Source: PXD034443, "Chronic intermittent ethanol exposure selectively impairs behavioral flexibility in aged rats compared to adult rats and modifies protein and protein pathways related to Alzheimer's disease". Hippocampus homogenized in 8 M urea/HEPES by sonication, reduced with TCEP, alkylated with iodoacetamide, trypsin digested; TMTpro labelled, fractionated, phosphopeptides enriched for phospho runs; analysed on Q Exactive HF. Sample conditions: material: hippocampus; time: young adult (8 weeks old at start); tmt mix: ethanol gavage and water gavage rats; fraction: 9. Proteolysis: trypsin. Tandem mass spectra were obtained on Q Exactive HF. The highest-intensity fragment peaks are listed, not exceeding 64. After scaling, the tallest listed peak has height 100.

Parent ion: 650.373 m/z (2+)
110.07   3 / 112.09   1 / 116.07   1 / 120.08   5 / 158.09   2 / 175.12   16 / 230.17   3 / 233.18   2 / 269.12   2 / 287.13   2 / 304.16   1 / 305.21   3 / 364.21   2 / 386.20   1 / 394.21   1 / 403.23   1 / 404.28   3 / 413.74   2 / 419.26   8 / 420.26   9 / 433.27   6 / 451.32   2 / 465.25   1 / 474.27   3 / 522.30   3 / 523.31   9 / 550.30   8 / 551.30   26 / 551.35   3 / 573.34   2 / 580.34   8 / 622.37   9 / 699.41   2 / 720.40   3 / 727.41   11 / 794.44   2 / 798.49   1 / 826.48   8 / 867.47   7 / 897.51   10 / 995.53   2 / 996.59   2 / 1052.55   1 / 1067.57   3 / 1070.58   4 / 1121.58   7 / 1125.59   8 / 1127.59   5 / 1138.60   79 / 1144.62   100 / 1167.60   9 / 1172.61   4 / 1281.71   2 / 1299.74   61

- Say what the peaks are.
  y1+ +R 175.12
y2+ +E 304.16
y3+ +V 403.23
y4+ +A 474.27
y5+ +V 573.34
y6+ +F 720.40
y7+ +F 867.47
b1+ +[TMTpro]-Q 433.27
b2+ +F 580.34
b3+ +F 727.41
b4+ +V 826.48
b5+ +A 897.51
b6+ +V 996.59
y1-NH3+ 158.09
y2-NH3+ 287.13
y3-NH3+ 386.20
a3+ 699.41
a4+ 798.49
parent+ 1299.74
imm(R-NH3) 112.09
imm(F) 120.08
intact tag 305.21

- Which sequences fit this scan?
  [TMTpro]-QFFVAVER
Conf.: near certain, 99%
Alternative assignments: n/a

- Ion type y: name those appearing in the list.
  y1, y2, y3, y4, y5, y6 and y7.

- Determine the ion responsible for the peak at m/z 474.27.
  m/z 474.27 represents y4+, namely the last 4 residues (AVER), charge 1+.

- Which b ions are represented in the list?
  b1, b2, b3, b4, b5 and b6.